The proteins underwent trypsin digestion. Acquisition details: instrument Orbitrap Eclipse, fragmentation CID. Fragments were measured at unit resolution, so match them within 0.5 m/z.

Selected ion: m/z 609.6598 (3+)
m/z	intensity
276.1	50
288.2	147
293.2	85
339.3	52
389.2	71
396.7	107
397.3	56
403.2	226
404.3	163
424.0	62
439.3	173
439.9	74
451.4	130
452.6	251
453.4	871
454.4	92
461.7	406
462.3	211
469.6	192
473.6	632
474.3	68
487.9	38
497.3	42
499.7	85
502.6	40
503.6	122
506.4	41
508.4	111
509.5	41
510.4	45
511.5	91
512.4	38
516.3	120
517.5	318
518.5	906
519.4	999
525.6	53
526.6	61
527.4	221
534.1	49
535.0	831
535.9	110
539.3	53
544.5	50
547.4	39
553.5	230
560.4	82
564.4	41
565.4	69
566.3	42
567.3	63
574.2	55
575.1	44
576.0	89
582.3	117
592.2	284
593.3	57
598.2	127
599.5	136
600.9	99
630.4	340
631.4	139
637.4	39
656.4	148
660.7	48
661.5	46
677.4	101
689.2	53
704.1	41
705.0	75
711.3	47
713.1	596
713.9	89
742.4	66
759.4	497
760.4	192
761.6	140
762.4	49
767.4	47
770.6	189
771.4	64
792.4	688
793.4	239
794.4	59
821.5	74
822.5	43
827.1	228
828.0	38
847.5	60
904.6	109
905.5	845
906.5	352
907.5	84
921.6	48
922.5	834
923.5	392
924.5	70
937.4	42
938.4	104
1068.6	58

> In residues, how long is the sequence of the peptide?
Its length is 12 residues.

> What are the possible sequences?
1) (tmtpro)-VIC(cam)DIYENLDLR - very strong, 99%

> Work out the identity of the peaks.
mz,ion
518.5,y8 2+
905.5,b5
922.5,y7
535.0,b6 2+
792.4,b4
713.1,b9 2+
759.4,y6
461.7,y7 2+
923.5,y7 M+1
906.5,b5 M+1
630.4,y5
517.5,b2
793.4,b4 M+1
827.1,b11 2+
403.2,y3
760.4,y6 M+1
770.6,b10 2+
288.2,y2
631.4,y5 M+1
599.5,b7 2+
516.3,y4
677.4,b3
576.0,y9 2+
1068.6,b6

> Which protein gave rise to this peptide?
Isoform 2 of Actin-binding LIM protein 3 (ABLIM3, O94929-2), residues 294 to 305 (shared; other genes: 1).

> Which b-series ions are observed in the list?
b2, b3, b4, b5, b6, b7, b9, b10 and b11.

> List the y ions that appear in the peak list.
y2, y3, y4, y5, y6, y7, y8 and y9.

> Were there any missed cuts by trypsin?
No, none.